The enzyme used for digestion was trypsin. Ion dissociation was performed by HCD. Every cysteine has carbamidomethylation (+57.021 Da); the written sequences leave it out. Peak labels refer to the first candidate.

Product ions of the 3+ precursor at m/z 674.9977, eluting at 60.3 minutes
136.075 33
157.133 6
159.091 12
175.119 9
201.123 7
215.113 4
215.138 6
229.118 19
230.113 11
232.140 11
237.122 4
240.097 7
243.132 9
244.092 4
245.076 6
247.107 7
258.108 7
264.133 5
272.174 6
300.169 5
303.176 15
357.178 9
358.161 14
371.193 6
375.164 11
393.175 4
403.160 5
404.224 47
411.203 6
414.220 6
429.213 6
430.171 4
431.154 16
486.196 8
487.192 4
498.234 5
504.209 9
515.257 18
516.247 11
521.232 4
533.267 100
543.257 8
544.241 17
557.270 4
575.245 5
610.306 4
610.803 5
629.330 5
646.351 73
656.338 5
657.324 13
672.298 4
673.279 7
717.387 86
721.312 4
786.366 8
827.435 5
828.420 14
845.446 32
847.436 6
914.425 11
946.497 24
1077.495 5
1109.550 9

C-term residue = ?
The residue is arginine (R).

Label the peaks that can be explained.
175.119: y1 +R; 232.140: y2 +G; 303.176: y3 +A; 404.224: y4 +T; 533.267: y5 +E; 646.351: y6 +I; 717.387: y7 +A; 845.446: y8 +Q; 946.497: y9 +T; 1109.550: y10 +Y; 229.118: b2 +ID; 358.161: b3 +Q(+0.98); 544.241: b4 +W; 657.324: b5 +L; 786.366: b6 +E; 914.425: b7 +Q; 1077.495: b8 +Y; 215.113: y2-NH3; 515.257: y5-H2O; 629.330: y6-NH3; 827.435: y8-H2O; 828.420: y8-NH3; 414.220: y8-H2O²⁺; 610.306: y11-H2O²⁺; 610.803: y11-NH3²⁺; 201.123: a2; 516.247: a4; 215.138: int(LE-CO); 230.113: int(TQ); 240.097: int(EQ-H2O); 243.132: int(LE); 245.076: int(DQ(+0.98)); 258.108: int(EQ); 272.174: int(WL-CO); 300.169: int(WL); 371.193: int(LEQ); 375.164: int(QYT-H2O); 393.175: int(QYT); 429.213: int(Q(+0.98)WL); 431.154: int(DQ(+0.98)W); 521.232: int(QYTQ); 557.270: int(WLEQ); 136.075: Y immonium; 159.091: W immonium

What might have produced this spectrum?
* IDQ(+0.98)WLEQYTQAIETAGR (prob. 0.99)

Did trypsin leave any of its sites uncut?
It has none.